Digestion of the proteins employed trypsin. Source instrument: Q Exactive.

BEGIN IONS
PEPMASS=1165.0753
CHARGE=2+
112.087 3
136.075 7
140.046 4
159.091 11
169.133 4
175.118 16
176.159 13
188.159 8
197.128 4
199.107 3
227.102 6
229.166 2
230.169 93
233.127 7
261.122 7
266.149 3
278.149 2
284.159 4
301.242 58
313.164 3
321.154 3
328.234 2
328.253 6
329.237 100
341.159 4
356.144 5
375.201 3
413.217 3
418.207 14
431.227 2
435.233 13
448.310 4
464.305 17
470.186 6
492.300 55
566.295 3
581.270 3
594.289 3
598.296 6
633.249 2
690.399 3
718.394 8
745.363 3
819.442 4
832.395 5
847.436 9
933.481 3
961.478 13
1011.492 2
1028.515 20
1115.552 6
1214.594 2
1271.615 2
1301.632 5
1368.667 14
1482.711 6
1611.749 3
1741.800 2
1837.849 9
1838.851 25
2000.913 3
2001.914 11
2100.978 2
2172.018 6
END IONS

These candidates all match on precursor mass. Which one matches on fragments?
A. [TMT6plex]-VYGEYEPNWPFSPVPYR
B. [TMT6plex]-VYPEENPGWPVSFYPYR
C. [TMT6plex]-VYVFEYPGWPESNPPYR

Option B, [TMT6plex]-VYPEENPGWPVSFYPYR. Matches among the b and y ions: 8 for A, 20 for B and 6 for C.

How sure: 99%
Fragment annotation: 175.12 = y1, 435.23 = y3, 598.30 = y4, 745.36 = y5, 832.40 = y6, 1028.52 = y8, 1214.59 = y9, 1271.62 = y10, 1368.67 = y11, 1482.71 = y12, 1611.75 = y13, 1837.85 = y15, 2000.91 = y16, 329.24 = b1, 492.30 = b2, 718.39 = b4, 847.44 = b5, 961.48 = b6, 1115.55 = b8, 1301.63 = b9, 321.15 = y2-NH3, 418.21 = y3-NH3, 581.27 = y4-NH3, 1011.49 = y8-NH3, 301.24 = a1, 464.31 = a2, 690.40 = a4, 819.44 = a5, 933.48 = a6, 169.13 = PV-CO internal, 197.13 = PV internal, 199.11 = PE-CO internal, 227.10 = PE internal, 233.13 = YP-CO internal, 261.12 = YP internal, 266.15 = PVS-H2O internal, 284.16 = PVS internal, 341.16 = PGW internal, 356.14 = PEE internal, 431.23 = PVSF internal, 470.19 = PEEN internal, 594.29 = PVSFY internal, 112.09 = imm R-NH3, 136.08 = imm Y, 159.09 = imm W, 230.17 = tag ion